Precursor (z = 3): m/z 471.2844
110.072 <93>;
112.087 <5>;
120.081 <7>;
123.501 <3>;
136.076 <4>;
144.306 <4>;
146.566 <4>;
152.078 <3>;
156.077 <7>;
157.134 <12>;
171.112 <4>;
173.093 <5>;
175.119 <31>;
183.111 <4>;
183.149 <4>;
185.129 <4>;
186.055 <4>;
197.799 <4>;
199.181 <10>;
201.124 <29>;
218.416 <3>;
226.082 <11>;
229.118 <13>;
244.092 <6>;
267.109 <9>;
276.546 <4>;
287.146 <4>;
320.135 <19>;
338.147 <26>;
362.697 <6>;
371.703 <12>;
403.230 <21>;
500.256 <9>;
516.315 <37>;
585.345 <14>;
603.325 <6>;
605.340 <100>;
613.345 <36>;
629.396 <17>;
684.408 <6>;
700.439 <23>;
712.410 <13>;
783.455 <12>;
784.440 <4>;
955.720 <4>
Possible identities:
  RQASGIVAILLDR, secure
Formula: C61H110N20O18
Precursor mass error: +0.5 ppm
Matched intensity: 33%
Cleavages seen: 7 of 12
From protein: Glycine--tRNA ligase beta subunit (glyS, P54381)
Observed mass: 1410.831 Da
Peak assignments:
| m/z | ion |
|---|---|
| 112.087 | imm. R-NH3 |
| 175.119 | y1 |
| 403.230 | y3 |
| 500.256 | b5 |
| 516.315 | y4 |
| 585.345 | a6 |
| 613.345 | b6 |
| 629.396 | y5 |
| 700.439 | y6 |
| 712.410 | b7 |
| 783.455 | b8 |

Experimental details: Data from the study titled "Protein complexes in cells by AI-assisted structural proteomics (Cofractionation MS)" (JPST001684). The sample analysed here came from Bacillus subtilis subsp. subtilis str. 168. The protease used was trypsin. Acquisition was done on Q Exactive.